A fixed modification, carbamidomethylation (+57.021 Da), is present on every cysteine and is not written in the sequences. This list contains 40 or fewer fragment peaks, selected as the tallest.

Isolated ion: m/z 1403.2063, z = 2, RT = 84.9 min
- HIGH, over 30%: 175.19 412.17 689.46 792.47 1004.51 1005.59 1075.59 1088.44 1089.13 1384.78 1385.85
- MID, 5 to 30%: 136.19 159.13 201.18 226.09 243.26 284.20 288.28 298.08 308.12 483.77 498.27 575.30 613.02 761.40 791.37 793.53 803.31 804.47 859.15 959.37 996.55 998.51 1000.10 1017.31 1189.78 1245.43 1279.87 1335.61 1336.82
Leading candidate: TTIAEDPQADLEHPVIAPDGGALAFTR
Reliability: strong
Other candidates: none
Chemical formula: C123H193N33O42 | Error: -0.0 ppm | Intensity explained: 45% | Cleavages seen: 7 of 26 | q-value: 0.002 | Organism: Mycolicibacterium smegmatis | Precursor neutral mass: 2804.398 Da
What each peak is:
175.19: y1
288.28: a3
298.08: b3-H2O
498.27: b5-H2O
761.40: y15++
792.47: y8
793.53: y8 isotope
1004.51: y10
1005.59: y10 isotope
1075.59: y11
1088.44: y21++
1384.78: y14

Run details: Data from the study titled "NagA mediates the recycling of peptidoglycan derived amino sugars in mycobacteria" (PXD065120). Source species: Mycolicibacterium smegmatis. Sample details: material: whole cells; medium: Middlebrook 7H9; time: mid-exponential phase (OD600 0.8); genotype: wild type. Digested with trypsin. Which instrument? Orbitrap Fusion. Fragment tolerance: 0.5 m/z.